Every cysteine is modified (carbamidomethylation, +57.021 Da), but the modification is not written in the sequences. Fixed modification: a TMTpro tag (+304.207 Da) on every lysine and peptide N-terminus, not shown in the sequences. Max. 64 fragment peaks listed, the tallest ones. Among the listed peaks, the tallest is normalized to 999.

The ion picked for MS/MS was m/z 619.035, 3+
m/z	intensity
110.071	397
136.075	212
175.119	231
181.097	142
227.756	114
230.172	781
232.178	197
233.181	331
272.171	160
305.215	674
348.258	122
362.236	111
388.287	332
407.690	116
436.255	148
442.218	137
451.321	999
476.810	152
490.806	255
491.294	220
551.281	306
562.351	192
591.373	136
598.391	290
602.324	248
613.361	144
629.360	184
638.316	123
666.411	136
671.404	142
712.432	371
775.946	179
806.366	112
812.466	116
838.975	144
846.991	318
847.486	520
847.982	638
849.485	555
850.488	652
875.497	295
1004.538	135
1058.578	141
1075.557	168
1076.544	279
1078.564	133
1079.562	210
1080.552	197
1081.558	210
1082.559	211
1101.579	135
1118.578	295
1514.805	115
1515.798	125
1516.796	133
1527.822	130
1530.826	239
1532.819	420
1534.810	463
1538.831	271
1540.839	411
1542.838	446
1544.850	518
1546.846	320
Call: KNEYNFK
ID confidence: secure
Close rivals: -
Modifications: only the fixed ones
Chemical formula: C67[13C]21H138N14[15N]6O22
Monoisotopic mass: 1854.0821 Da
Share of listed intensity explained: 24%
Bonds covered: 6 of 6
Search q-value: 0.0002
From protein: Kinesin-like protein KIF15 (KIF15, Q9NS87)
Residues: 1118-1124
Neutral mass: 1854.083 Da
Fragment ions: y1 451.321, whole tag 305.215, y3 712.432, y6-NH3 2+ 551.281, y4 875.497, y6 1118.578, y2 598.391, b3 2+ 490.806, imm. Y 136.075, b5 2+ 629.360, parent-NH3 3+ 613.361, y5 1004.538

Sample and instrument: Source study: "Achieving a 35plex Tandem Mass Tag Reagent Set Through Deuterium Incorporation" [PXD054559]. Source organism: Homo sapiens. The proteins had been digested by trypsin. The spectra were recorded with HCD fragmentation.